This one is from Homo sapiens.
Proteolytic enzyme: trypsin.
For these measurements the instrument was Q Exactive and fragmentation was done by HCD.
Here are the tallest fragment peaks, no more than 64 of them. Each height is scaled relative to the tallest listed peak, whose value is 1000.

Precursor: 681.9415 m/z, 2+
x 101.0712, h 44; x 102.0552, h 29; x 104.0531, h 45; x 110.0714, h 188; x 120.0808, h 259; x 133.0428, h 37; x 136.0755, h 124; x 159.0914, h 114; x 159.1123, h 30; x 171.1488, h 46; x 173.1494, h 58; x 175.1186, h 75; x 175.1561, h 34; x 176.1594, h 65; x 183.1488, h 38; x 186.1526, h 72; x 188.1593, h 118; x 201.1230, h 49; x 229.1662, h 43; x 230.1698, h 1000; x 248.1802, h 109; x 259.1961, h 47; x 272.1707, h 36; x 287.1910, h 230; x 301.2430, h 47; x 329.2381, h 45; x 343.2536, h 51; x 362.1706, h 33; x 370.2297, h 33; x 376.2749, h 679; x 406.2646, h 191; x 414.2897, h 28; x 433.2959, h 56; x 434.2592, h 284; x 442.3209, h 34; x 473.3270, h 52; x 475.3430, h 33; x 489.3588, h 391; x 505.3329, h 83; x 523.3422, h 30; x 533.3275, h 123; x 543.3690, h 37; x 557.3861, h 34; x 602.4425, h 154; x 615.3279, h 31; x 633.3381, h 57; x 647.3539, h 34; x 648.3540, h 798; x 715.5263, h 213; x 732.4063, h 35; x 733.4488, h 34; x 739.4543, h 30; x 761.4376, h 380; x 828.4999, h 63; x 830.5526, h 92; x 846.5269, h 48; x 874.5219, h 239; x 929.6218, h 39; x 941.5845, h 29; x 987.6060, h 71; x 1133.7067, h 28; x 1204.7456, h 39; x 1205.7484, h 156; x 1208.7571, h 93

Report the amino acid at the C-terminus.
K, lysine.

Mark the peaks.
y1 376.2749; y2 489.3588; y3 602.4425; y4 715.5263; y5 830.5526; y6 929.6218; b1 287.1910; b2 434.2592; b3 533.3275; b4 648.3540; b5 761.4376; b6 874.5219; b7 987.6060; a1 259.1961; a2 406.2646; a3 505.3329; a6 846.5269; int(FVD) 362.1706; immonium F 120.0808; intact tag 230.1698

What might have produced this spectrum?
(tmt)-GFVDLIIK(tmt) 99%